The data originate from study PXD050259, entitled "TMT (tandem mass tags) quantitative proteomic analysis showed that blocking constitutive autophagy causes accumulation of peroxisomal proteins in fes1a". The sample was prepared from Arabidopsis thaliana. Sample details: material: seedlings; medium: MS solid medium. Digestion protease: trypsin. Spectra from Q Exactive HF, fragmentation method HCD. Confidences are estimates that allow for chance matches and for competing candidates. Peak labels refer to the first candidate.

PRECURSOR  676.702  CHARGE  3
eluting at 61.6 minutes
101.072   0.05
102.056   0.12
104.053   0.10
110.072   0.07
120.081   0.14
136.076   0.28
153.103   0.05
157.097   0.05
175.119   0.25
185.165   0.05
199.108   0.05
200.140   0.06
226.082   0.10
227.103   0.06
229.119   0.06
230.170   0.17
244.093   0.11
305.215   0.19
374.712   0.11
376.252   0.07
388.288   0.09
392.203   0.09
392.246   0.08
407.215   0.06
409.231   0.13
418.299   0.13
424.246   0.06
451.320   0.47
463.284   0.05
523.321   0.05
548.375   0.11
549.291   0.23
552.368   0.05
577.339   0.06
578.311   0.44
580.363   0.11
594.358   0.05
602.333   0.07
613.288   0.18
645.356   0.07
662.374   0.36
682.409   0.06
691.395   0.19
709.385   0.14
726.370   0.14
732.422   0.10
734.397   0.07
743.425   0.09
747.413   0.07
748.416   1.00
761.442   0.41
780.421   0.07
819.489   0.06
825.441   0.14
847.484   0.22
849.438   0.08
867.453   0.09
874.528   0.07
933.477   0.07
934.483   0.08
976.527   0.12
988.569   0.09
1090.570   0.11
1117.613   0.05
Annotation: y1 +R = 175.119, y3 +PH = 409.231, y5 +GM(+15.99) = 613.288, y6 +I = 726.370, y7 +V = 825.441, b1 +(+304.21)-S = 392.246, b2 +A = 463.284, b3 +D = 578.311, b4 +L = 691.395, b5 +G = 748.416, b6 +V = 847.484, b7 +E = 976.527, b8 +N = 1090.570, y3-17 = 392.203, y5-64 = 549.291, y6-64 = 662.374, y7-64 = 761.442, y8-64 = 874.528, y9-64 = 988.569, y10-64 = 1117.613, a6 = 819.489, imm E = 102.056, imm M = 104.053, imm H = 110.072, tag ion = 305.215
Rank 1: (+304.21)-SADLGVENIVIGM(+15.99)PHR [99%]
Mods: a TMTpro tag on the N-terminus and oxidation on M13 | Formula: C81[13C]7H147N23[15N]2O27S | Cleavages seen: 13 of 15 | Neutral mass: 2027.084 Da